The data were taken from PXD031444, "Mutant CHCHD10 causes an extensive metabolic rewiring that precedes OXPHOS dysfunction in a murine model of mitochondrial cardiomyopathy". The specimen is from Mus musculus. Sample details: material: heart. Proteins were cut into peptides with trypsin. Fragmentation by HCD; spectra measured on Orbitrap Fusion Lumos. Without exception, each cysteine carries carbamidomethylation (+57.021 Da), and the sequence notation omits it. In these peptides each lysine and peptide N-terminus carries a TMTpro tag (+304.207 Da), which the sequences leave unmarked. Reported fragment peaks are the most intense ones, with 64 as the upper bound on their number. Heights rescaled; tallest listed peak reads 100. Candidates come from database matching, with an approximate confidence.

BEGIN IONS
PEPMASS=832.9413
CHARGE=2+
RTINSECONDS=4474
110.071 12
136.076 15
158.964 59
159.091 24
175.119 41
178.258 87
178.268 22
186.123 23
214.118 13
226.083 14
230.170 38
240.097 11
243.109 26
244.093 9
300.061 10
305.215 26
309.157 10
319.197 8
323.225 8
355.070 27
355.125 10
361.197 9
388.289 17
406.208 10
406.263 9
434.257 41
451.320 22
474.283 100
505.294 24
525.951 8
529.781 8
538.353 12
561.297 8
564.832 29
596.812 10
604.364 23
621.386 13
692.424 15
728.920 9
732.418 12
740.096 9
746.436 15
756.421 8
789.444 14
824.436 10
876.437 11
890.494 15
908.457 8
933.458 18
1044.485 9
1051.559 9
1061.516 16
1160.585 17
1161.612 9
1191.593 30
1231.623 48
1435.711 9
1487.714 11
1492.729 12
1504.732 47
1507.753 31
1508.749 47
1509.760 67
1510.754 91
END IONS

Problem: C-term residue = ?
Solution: Arginine, written R.

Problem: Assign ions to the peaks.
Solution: 175.119 y1, 361.197 y2, 474.283 y3, 876.437 y6, 933.458 y7, 1061.516 y8, 1160.585 y9, 1231.623 y10, 434.257 b1, 505.294 b2, 604.364 b3, 732.418 b4, 789.444 b5, 890.494 b6, 1191.593 b8, 1044.485 y8-NH3, 406.263 a1, 159.091 imm(W), 305.215 intact tag

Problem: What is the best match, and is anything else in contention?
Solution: EAVQGTWDLWR
Conf.: firm
Close rivals: none close

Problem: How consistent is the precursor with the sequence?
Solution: The theoretical value, m/z 832.9394, yields a relative error of +2.3 ppm.

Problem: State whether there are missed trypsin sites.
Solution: The peptide contains none.

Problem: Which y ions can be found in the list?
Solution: y1, y2, y3, y6, y7, y8, y9 and y10.